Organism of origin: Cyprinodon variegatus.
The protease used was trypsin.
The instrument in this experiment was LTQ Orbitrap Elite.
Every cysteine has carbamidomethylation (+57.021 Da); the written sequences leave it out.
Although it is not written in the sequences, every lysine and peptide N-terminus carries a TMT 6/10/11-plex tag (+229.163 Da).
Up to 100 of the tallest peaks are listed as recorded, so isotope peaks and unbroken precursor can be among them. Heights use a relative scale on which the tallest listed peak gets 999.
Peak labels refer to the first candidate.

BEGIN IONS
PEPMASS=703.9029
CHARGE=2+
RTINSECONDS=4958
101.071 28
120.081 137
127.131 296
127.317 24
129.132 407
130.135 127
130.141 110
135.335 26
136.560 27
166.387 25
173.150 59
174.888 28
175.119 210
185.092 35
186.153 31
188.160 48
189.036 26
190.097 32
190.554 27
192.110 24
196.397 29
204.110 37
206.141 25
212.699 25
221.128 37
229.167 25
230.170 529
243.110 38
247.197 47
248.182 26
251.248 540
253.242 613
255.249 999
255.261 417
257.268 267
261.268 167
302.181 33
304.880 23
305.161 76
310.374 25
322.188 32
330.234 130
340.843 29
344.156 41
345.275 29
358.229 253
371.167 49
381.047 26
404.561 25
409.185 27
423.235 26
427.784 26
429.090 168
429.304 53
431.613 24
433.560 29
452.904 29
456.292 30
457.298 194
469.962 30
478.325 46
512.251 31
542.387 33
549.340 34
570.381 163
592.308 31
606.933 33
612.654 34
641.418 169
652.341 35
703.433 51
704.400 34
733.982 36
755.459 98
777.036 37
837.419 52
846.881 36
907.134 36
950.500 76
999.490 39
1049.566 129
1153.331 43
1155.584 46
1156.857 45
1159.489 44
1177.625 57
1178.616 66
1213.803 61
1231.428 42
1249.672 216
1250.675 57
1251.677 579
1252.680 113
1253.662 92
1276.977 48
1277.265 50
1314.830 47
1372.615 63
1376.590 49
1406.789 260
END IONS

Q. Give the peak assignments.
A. 101.071 Q immonium, 120.081 F immonium, 127.131 tag reporter, 129.132 tag reporter, 130.135 tag reporter, 130.141 tag reporter, 175.119 y1, 230.170 intact tag, 305.161 y2-NH3, 322.188 y2, 330.234 a1, 344.156 internal-NQT, 358.229 b1, 423.235 y3, 429.304 a2, 457.298 b2, 542.387 a3, 570.381 b3, 641.418 b4, 652.341 y5, 755.459 b5, 837.419 y7, 950.500 y8, 1049.566 y9, 1406.789 precursor

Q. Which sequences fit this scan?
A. QVLANQTTFR
Confidence: 0.99
Alternative assignments: none close

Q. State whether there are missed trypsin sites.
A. It has none.

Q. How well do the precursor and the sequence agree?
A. Calculation gives m/z 703.9013, hence an error of +2.3 ppm.